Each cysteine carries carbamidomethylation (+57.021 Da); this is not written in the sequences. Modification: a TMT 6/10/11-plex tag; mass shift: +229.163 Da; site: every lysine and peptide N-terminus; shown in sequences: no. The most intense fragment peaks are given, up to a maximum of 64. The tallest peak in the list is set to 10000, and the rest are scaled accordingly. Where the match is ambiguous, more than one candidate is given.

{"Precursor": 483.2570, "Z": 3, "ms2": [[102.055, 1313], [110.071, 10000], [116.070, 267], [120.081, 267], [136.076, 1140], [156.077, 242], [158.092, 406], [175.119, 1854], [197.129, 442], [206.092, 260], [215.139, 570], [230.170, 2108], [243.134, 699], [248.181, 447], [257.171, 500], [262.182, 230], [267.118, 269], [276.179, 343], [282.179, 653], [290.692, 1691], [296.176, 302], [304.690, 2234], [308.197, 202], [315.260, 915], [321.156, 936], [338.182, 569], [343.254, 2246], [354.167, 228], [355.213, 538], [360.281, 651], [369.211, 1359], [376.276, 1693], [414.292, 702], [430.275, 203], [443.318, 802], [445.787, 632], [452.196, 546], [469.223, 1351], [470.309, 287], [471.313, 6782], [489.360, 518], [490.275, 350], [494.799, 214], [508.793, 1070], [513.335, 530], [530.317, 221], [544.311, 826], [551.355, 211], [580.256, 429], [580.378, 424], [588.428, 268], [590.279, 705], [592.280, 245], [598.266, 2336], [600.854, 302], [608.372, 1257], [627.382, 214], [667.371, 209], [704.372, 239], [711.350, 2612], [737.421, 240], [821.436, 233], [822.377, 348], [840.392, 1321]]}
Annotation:
110.071	Imm-H
471.313	b2
711.350	y5
598.266	y4
343.254	b1
304.690	b3++
230.170	tag ion
175.119	y1
369.211	b4++
469.223	y3
840.392	y6
102.055	Imm-E
608.372	b3
136.076	Imm-Y
321.156	y2-NH3
315.260	a1
443.318	a2
243.134	int EI
215.139	int EI-CO
338.182	y2
452.196	y3-NH3
580.256	y4-H2O
580.378	a3
158.092	y1-NH3
490.275	b6++
822.377	y6-H2O
296.176	b3-NH3++
737.421	b4
Match: LQHEIEMYR (99%)
Modifications: only the fixed ones; Molecular formula: C61[13C]4H103N16[15N]O18S; Theoretical neutral mass: 1446.7492 Da; Mass error: -0.0 ppm; Matched intensity: 73%; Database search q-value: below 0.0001; Taxon: Rattus norvegicus; Neutral mass: 1446.749 Da

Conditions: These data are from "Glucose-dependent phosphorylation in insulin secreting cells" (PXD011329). Organism(s): Rattus norvegicus. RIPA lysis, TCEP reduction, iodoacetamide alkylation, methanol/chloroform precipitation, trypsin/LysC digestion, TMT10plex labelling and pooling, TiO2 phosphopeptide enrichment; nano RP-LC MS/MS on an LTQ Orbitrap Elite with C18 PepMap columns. Conditions of this sample: strain: INS-1E; material: cell lysate; medium: Krebs-Ringer bicarbonate HEPES buffer; multiplexed conditions: high glucose 16.7 mM and low glucose 2.5 mM at 5, 30 and 60 min. Digestion was done with trypsin. Measured on LTQ Orbitrap Elite.